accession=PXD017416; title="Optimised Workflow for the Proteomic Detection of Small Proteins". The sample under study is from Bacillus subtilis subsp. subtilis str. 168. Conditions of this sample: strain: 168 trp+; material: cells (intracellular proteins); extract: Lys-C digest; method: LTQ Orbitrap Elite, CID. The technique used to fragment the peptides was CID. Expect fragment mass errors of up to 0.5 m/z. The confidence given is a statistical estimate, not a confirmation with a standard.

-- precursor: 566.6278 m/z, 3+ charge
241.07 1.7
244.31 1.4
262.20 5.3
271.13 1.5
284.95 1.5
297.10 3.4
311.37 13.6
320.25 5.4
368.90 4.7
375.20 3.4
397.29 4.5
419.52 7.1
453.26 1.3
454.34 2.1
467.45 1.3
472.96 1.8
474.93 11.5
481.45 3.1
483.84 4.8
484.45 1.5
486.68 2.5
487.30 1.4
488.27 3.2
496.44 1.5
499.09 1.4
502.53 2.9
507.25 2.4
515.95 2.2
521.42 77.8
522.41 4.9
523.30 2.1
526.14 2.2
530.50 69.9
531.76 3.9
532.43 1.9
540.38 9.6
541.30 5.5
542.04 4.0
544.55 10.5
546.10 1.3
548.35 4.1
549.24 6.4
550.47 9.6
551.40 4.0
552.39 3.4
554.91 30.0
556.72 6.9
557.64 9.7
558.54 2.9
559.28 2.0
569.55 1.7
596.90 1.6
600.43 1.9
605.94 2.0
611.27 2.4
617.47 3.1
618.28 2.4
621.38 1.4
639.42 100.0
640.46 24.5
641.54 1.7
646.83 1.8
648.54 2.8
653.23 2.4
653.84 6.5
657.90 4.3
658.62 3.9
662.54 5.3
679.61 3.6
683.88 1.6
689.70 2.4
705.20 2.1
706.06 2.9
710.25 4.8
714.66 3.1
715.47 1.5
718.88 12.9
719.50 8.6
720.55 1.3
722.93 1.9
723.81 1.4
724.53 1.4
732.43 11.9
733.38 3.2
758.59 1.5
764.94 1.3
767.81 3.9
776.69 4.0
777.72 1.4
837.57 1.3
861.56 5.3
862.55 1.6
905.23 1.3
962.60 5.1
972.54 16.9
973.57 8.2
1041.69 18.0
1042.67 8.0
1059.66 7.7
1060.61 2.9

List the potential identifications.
{"NRPLSAPTEDELIDK": "confident, 99%"}

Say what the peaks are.
y2+ (262.20), b6-H2O++ (311.37), b7++ (368.90), y3+ (375.20), b9-H2O++ (474.93), b4+ (481.45), b9++ (483.84), y4+ (488.27), y9-H2O++ (521.42), y9++ (530.50), a5+ (540.38), b5-H2O+ (550.47), y5+ (617.47), b6+ (639.42), b6+ isotope (640.46), b12++ (662.54), b13++ (718.88), y6+ (732.43), y6+ isotope (733.38), y7+ (861.56), y7+ isotope (862.55), y8+ (962.60), y9+ (1059.66), y9+ isotope (1060.61)

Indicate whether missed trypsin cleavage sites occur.
None.